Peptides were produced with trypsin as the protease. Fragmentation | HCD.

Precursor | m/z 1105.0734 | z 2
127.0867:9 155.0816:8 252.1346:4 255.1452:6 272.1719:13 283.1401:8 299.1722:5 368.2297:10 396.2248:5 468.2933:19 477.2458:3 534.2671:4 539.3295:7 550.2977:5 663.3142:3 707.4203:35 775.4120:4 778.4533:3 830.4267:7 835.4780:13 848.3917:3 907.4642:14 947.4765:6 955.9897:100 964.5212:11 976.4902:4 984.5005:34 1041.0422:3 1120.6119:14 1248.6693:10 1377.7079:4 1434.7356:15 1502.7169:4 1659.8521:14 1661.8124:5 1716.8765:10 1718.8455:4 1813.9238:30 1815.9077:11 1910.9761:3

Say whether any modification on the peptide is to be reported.
None.

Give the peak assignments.
y2 +PR (272.1719), y4 +PV (468.2933), y5 +A (539.3295), y7 +PA (707.4203), y8 +A (778.4533), y9 +G (835.4780), y10 +E (964.5212), y12 +GV (1120.6119), y13 +Q (1248.6693), y14 +E (1377.7079), y15 +G (1434.7356), y17 +PQ (1659.8521), y17++ (830.4267), y18 +G (1716.8765), y19 +P (1813.9238), y19++ (907.4642), y20 +P (1910.9761), y20++ (955.9897), y21++ +G (984.5005), y22++ +I (1041.0422), b4 (299.1722), b5 +P (396.2248), b7 +PG (550.2977), b9 +PQ (775.4120), b17 (1502.7169), y2-NH3 (255.1452), a5 (368.2297), internal GP-CO (127.0867), internal GP (155.0816), internal GPP (252.1346), internal GPQ (283.1401), internal PPGPQ (477.2458), internal PPGPQG (534.2671)

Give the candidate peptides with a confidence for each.
GAIGPPGPQGEQGVEGAPAAPVPR (99%)

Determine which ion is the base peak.
m/z 955.9897 corresponds to y20++, i.e. the last 20 residues (PPGPQGEQGVEGAPAAPVPR), charge 2+.

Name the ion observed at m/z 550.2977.
For m/z 550.2977, the assignment is b7: the first 7 residues (GAIGPPG), charge 1+.

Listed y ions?
y2, y4, y5, y7, y8, y9, y10, y12, y13, y14, y15, y17, y18, y19, y20, y21 and y22.

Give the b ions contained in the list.
b4, b5, b7, b9 and b17.